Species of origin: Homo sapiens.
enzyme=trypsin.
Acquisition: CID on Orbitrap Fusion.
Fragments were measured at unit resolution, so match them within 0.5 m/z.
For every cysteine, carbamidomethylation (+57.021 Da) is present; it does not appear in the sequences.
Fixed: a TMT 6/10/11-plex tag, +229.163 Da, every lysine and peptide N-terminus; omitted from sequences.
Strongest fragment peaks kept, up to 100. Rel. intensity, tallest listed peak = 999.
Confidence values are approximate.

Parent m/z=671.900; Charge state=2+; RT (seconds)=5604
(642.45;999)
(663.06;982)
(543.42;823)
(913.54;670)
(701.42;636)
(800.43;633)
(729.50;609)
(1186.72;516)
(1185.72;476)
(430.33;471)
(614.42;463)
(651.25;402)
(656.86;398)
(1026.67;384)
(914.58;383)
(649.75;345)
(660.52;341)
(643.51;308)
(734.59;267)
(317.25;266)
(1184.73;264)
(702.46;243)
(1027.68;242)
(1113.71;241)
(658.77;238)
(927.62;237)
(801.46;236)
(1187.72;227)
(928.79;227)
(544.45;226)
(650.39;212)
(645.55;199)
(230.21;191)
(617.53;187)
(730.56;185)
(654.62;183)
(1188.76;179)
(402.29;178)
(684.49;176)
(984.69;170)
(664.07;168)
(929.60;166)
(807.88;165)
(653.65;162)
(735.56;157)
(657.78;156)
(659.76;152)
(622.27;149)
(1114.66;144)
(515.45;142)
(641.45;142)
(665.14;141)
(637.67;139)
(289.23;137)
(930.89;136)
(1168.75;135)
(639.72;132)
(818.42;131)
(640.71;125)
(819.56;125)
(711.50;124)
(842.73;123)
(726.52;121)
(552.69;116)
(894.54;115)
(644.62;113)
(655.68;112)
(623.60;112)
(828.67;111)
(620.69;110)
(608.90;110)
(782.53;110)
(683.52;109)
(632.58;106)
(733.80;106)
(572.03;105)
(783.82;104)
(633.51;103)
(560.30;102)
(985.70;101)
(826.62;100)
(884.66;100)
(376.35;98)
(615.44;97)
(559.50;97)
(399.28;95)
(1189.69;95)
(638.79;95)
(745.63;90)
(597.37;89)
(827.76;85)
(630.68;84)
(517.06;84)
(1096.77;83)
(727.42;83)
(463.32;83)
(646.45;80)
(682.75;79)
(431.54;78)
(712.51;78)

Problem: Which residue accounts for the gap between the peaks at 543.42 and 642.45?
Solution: The distance between the peaks is 99.03, which fits the residue mass of valine (V), 99.07.

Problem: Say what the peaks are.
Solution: 614.42 = y(6), 701.42 = y(7) +S, 800.43 = y(8) +V, 913.54 = y(9) +L, 1026.67 = y(10) +I, 317.25 = b(1) +S, 430.33 = b(2) +I, 543.42 = b(3) +L, 642.45 = b(4) +V, 729.50 = b(5) +S, 826.62 = b(6) +P, 927.62 = b(7) +T, 984.69 = b(8) +G, 1168.75 = b(10) +PS, 399.28 = y(4)-NH3, 597.37 = y(6)-NH3, 711.50 = b(5)-H2O, 289.23 = a(1), 402.29 = a(2), 515.45 = a(3), 663.06 = precursor-H2O++, 544.45 = b(3) isotope, 615.44 = y(6) isotope, 643.51 = b(4) isotope, 702.46 = y(7) isotope, 730.56 = b(5) isotope, 801.46 = y(8) isotope, 914.58 = y(9) isotope, 985.70 = b(8) isotope, 1027.68 = y(10) isotope

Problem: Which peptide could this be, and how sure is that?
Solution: SILVSPTGPSR (prob. 0.99)

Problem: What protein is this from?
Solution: Ribosomal RNA processing protein 1 homolog B (RRP1B, Q14684), residues 702 to 712.

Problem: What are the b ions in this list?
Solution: b1, b2, b3, b4, b5, b6, b7, b8 and b10.

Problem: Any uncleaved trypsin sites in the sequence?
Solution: The peptide contains none.

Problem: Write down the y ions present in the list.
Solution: y6, y7, y8, y9 and y10.